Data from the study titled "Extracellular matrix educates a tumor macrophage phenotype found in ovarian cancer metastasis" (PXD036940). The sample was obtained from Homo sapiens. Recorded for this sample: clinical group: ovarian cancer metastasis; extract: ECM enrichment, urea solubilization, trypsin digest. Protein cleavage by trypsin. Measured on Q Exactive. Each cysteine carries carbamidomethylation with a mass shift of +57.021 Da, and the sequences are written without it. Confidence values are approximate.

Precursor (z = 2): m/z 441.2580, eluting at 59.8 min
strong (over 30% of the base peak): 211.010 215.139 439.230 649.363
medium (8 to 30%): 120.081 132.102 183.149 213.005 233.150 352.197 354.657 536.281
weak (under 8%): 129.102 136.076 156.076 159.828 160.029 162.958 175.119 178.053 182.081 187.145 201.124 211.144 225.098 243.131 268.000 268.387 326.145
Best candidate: ITHSPLTI - 0.98
Modified residues: none
Elemental formula: C40H68N10O12
Theoretical neutral mass: 880.5018 Da
Matched intensity: 71%
Observed mass: 880.501 Da
Residues whose order the peaks leave open: I1-T2
Interpreted peaks: 215.139: b2; 649.363: b6; 439.230: b4; 536.281: b5; 233.150: y2; 352.197: b3; 132.102: y1; 183.149: int. PL-CO; 326.145: int. THS; 187.145: a2; 211.144: int. PL; 225.098: int. HS